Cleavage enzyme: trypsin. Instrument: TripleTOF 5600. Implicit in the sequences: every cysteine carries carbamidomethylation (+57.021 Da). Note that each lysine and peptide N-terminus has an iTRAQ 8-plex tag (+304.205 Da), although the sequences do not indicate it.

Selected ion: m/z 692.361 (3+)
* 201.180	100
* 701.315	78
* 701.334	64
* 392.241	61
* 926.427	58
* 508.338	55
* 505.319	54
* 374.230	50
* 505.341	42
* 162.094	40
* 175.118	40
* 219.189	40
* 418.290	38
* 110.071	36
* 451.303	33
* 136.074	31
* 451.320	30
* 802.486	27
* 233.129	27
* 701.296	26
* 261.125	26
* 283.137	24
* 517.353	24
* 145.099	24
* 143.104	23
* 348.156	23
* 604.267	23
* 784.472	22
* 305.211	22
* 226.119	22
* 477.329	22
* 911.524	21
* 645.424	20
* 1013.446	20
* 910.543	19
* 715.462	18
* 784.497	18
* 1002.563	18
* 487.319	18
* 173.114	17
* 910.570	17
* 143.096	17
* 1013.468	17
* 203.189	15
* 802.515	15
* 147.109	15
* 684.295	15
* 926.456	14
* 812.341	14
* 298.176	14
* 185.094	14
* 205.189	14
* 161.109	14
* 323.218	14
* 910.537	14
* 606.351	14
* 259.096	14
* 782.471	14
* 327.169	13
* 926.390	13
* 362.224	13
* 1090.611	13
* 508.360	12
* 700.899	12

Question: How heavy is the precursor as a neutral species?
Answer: With 1.00728 as the proton mass, (m/z − 1.00728) × 3 = 2074.061 Da.

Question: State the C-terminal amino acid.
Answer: Residue: arginine (R).

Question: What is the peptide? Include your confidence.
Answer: SLPLSPYSPQPGQEDR (0.99)

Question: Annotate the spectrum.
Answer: 701.315 y6+; 392.241 b1+; 926.427 y8+; 505.319 b2+; 175.118 y1+; 136.074 immonium Y; 802.486 b5+; 283.137 QPG internal; 604.267 y5+; 784.472 b5-H2O+; 305.211 intact tag; 477.329 a2+; 715.462 b4+; 487.319 b2-H2O+; 1013.468 y9+; 684.295 y6-NH3+; 812.341 y7-NH3+; 298.176 PLS internal

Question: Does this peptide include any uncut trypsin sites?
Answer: Zero.

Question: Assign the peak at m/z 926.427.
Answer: m/z 926.427: y8+, the last 8 residues (PQPGQEDR), charge 1+.